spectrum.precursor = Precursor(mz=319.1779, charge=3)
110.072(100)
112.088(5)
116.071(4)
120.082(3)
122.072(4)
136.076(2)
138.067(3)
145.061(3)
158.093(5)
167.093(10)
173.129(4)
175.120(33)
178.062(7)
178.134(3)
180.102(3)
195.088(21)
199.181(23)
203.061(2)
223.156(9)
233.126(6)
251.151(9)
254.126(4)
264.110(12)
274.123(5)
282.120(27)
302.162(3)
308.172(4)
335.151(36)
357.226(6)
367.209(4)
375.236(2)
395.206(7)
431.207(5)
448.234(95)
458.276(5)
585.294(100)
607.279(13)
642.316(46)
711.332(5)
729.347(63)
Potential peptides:
#1 LISGHLC(+57.02)R (confidence 99%)
Calculated mass: 954.5069 Da | Precursor error: +5.2 ppm | Cleavages seen: 6 of 7 | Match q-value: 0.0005 | From protein: 2Fe-2S ferredoxin-type domain-containing protein (HMPREF9195_01262, A0AA87NM43) | Neutral mass: 954.512 Da
Fragment annotation:
* 110.072 = imm. H
* 585.294 = y4
* 448.234 = y3
* 729.347 = y6
* 642.316 = y5
* 335.151 = y2
* 175.120 = y1
* 282.120 = int(SGH)
* 199.181 = a2
* 195.088 = int(GH)
* 264.110 = int(SGH-H2O)
* 167.093 = int(GH-CO)
* 223.156 = int(HL-CO)
* 251.151 = int(HL)
* 395.206 = int(ISGH)
* 158.093 = y1-NH3
* 431.207 = y3-NH3
* 711.332 = y6-H2O
* 274.123 = int(LC(+57.02))
* 112.088 = imm. R-NH3
* 308.172 = int(GHL)
* 145.061 = int(SG)

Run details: Sample conditions: material: cell pellet. Digestion of the proteins employed trypsin. The instrument was Q Exactive.